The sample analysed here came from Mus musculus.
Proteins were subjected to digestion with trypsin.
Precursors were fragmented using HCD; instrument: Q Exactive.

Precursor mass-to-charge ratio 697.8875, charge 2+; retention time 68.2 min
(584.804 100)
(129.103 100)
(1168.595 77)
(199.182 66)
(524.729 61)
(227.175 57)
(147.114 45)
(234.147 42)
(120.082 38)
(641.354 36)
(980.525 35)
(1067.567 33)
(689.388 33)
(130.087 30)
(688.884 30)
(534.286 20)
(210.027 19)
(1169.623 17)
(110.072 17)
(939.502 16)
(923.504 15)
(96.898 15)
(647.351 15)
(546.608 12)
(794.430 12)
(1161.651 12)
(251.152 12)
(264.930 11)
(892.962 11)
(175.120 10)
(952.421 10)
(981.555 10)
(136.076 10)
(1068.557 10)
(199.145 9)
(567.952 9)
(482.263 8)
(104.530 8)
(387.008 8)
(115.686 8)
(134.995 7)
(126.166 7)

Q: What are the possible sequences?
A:
- LLTSGYLQRESK 99%

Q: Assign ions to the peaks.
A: y10++ (584.804), y1-H2O (129.103), y10 (1168.595), a2 (199.182), b2 (227.175), y1 (147.114), y2 (234.147), y11++ (641.354), y8 (980.525), y9 (1067.567), p-NH3++ (689.388), y1-NH3 (130.087), p-H2O++ (688.884), y9++ (534.286), y7 (923.504), y5 (647.351), b10 (1161.651), imm. Y (136.076)

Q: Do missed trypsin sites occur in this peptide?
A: Missed sites: 1, after R9.

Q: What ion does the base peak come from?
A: m/z 584.804 is due to y10++, that is, the last 10 residues (TSGYLQRESK), charge 2+.